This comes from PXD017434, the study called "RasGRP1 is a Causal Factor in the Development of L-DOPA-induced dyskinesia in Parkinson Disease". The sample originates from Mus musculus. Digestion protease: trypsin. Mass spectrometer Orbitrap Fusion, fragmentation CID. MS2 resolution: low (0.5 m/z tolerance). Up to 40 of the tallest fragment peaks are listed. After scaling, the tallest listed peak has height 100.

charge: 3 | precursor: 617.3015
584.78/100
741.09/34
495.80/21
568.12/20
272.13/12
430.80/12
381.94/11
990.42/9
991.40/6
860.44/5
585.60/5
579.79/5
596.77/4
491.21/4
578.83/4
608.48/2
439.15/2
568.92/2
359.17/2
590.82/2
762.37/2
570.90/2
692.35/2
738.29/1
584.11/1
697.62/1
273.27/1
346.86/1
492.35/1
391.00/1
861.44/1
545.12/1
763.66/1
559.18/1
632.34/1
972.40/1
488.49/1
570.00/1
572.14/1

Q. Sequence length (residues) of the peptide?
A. A total of 15 residues.

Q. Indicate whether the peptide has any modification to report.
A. Yes, the peptide has a TMT 6/10/11-plex tag on the N-terminus and phosphorylation on S13.

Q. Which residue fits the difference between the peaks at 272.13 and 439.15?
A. The observed gap, 167.02, agrees with the residue mass of serine (S) with phosphorylation, 167.00.

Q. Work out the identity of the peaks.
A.
| m/z | ion |
|---|---|
| 272.13 | y2 +PR |
| 439.15 | y3 +S[+79.9663] |
| 860.44 | y7 |
| 430.80 | y7^2+ |
| 359.17 | b1 +[+229.1629]-E |
| 990.42 | b8 |
| 495.80 | b8^2+ |
| 579.79 | b10^2+ +PA |
| 762.37 | y7-H3PO4 |
| 741.09 | b13-H3PO4^2+ |
| 584.78 | precursor-H3PO4^3+ |
| 861.44 | y7 isotope |
| 991.40 | b8 isotope |

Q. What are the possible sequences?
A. {"[+229.1629]-EPPGGAHDPAPRS[+79.9663]PR": "firm"}

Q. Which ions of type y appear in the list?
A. y2, y3 and y7.

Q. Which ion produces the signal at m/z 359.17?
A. At m/z 359.17 the ion is b1, which denotes the first residue (E), charge 1+.